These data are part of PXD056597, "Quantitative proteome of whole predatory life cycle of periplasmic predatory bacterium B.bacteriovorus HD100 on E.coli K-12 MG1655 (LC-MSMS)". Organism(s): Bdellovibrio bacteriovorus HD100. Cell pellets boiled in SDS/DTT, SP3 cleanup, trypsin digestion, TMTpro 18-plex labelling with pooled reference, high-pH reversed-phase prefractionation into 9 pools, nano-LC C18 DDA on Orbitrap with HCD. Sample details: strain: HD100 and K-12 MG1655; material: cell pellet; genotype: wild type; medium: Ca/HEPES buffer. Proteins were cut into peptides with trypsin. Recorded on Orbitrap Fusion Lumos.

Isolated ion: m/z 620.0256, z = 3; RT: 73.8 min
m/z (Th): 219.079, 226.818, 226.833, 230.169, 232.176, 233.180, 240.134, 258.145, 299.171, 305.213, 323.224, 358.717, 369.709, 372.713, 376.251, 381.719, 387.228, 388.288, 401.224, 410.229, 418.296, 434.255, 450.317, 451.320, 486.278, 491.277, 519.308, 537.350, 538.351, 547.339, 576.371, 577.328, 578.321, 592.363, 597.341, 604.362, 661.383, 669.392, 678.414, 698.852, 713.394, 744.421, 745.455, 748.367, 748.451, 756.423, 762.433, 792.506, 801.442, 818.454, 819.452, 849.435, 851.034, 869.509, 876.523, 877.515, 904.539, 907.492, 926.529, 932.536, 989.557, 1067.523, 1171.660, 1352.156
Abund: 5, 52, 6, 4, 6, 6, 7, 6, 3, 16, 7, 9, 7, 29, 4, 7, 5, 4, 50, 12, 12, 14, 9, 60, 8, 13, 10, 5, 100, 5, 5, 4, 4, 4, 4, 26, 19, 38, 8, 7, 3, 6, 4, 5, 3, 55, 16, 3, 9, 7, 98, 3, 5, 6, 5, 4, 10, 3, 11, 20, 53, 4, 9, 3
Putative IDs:
- (tmtpro)-EGLGTGLGLSMSK(tmtpro) | near certain
Molecular formula: C68[13C]14H142N16[15N]4O25S | Monoisotopic mass: 1857.0527 Da | Bond coverage: 12 of 12 | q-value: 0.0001 | Neutral mass: 1857.055 Da
Annotation:
y2	538.351
b6	819.452
y1	451.320
y4	756.423
b8	989.557
y3	669.392
b3	604.362
b7	932.536
b4	661.383
b5	762.433
intact tag	305.213
b1	434.255
b2	491.277
y6	926.529
a7	904.539
b6-H2O	801.442
b10-H2O	1171.660
internal-GLS-H2O	240.134
y4-H2O++	369.709
b5-H2O	744.421
y5	869.509
internal-GLS	258.145
internal-SM	219.079
a3	576.371